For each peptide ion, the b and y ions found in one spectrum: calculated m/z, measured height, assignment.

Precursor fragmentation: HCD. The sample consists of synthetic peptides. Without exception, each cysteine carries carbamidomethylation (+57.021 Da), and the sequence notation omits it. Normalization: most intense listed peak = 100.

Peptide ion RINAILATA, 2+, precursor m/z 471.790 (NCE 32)
'191.103': 51 <y2>
'262.140': 4 <y3>
'284.682': 10 <b5^2>
'341.224': 7 <b6^2>
'375.224': 1 <y4>
'376.742': 1 <b7^2>
'384.235': 3 <b3>
'427.266': 7 <b8^2>
'455.272': 31 <b4>
'568.357': 89 <b5>
'681.441': 100 <b6>
'752.478': 89 <b7>
'853.525': 5 <b8>

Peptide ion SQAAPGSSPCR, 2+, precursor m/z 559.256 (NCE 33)
'216.098': 34 <b2>
'287.135': 52 <b3>
'358.172': 9 <b4>
'380.674': 10 <y7^2>
'606.266': 5 <y5>
'663.288': 7 <y6>
'760.341': 100 <y7>
'831.378': 13 <y8>
'902.415': 21 <y9>

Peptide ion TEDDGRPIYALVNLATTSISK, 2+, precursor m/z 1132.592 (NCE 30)
'147.113': 18 <y1>
'231.098': 52 <b2>
'234.145': 69 <y2>
'346.124': 73 <b3>
'347.229': 31 <y3>
'434.261': 72 <y4>
'461.151': 57 <b4>
'518.173': 12 <b5>
'535.309': 50 <y5>
'636.356': 96 <y6>
'674.274': 21 <b6>
'707.393': 88 <y7>
'820.477': 46 <y8>
'884.411': 16 <b8>
'934.520': 100 <y9>
'1033.589': 71 <y10>
'1047.474': 12 <b9>
'1146.673': 54 <y11>
'1217.710': 79 <y12>
'1380.773': 53 <y13>

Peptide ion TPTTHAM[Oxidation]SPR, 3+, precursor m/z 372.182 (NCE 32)
'175.119': 31 <y1>
'272.172': 22 <y2>
'357.671': 100 <y6^2>
'359.204': 26 <y3>
'408.195': 24 <y7^2>
'458.719': 36 <y8^2>
'506.239': 21 <y4>
'507.245': 24 <y9^2>
'577.276': 42 <y5>
'714.335': 34 <y6>
'1013.483': 17 <y9>

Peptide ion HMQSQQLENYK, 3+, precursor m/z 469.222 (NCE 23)
'147.113': 6 <y1>
'269.107': 18 <b2>
'306.632': 23 <b5^2>
'310.176': 12 <y2>
'333.676': 14 <y5^2>
'370.661': 24 <b6^2>
'397.165': 36 <b3>
'424.219': 22 <y3>
'484.197': 43 <b4>
'553.262': 92 <y4>
'612.256': 46 <b5>
'666.346': 100 <y5>
'740.314': 50 <b6>
'794.404': 68 <y6>

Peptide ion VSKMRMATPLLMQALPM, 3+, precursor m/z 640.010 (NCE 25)
'150.058': 1 <y1>
'247.111': 100 <y2>
'360.195': 2 <y3>
'558.307': 2 <b10^2>
'614.849': 8 <b11^2>
'680.369': 7 <b12^2>
'744.398': 19 <b13^2>
'779.917': 59 <b14^2>
'804.422': 1 <b7>
'836.459': 41 <b15^2>
'905.470': 3 <b8>
'1115.606': 1 <b10>
'1228.690': 3 <b11>
'1359.731': 2 <b12>

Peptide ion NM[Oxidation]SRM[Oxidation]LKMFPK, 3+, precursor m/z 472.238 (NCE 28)
'147.113': 64 <y1>
'244.166': 61 <y2>
'262.086': 28 <b2>
'326.631': 5 <b5^2>
'447.220': 28 <b7^2>
'512.740': 25 <b8^2>
'522.274': 54 <y4>
'533.799': 5 <y8^2>
'577.315': 100 <y9^2>
'586.275': 97 <b9^2>
'634.801': 14 <b10^2>
'650.369': 16 <y5>
'650.832': 29 <y10^2>
'652.254': 3 <b5>
'763.453': 3 <y6>
'765.338': 11 <b6>
'893.433': 4 <b7>